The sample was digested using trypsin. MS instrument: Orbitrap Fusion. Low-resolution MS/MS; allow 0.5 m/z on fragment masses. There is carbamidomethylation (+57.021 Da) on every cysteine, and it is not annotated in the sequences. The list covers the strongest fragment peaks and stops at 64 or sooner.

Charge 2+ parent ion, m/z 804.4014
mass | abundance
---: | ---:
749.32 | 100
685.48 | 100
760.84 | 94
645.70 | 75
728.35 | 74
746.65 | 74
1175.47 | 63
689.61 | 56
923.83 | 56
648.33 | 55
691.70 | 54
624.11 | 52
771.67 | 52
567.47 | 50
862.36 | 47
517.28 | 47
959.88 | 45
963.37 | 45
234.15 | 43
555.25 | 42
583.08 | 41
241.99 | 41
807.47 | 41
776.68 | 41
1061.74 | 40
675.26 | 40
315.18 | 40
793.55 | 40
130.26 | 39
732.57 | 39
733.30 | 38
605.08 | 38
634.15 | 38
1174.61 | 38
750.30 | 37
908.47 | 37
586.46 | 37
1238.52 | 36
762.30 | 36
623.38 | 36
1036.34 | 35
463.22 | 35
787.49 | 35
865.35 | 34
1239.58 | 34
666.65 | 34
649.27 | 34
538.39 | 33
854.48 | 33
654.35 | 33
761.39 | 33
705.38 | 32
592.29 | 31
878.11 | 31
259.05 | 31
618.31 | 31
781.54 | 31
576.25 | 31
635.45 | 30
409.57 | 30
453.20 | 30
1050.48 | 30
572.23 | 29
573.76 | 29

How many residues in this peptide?
The peptide is 15 residues long.

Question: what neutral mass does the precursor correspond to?
Result 1606.788 Da; calc: (m/z − 1.00728) × 2.

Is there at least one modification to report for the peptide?
Reportable modification: yes; oxidation on M5.

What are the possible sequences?
AGLQM[+15.9949]QTLTGDEISK [99%]

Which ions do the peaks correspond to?
y2 = 234.15; b3 = 241.99; b5 = 517.28; y6 = 648.33; y7 = 749.32; y7+i = 750.30; y8 = 862.36; y9 = 963.37; y11 = 1238.52; y11+i = 1239.58